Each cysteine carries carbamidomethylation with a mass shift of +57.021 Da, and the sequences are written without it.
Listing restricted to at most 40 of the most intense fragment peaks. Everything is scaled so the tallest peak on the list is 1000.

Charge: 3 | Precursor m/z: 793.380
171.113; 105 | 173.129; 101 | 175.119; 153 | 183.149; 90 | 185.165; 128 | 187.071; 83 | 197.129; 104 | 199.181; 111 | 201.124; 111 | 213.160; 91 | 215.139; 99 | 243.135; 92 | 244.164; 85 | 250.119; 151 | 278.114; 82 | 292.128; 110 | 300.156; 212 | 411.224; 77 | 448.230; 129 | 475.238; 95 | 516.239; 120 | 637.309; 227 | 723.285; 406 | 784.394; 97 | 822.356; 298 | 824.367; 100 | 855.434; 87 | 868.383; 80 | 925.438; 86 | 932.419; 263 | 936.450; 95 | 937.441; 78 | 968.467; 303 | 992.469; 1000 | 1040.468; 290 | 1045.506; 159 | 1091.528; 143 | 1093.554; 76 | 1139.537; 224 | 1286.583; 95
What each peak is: 175.119 y1 +R, 637.309 y5, 784.394 y6 +F, 968.467 b7
Likeliest peptide: FNVFHWHIVDDPSFPFMSR
Probability: 60%

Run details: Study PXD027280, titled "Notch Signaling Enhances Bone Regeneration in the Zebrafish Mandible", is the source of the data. The specimen is from Danio rerio. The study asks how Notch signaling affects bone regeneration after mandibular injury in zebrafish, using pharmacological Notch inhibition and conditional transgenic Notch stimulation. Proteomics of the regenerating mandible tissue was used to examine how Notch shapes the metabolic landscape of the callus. Conditions of this sample: material: regenerating mandible tissue. The sample was digested using trypsin. The instrument was Q Exactive HF. These are deconvoluted peaks, so an ion of higher charge, the precursor included, can appear at its 1+ m/z.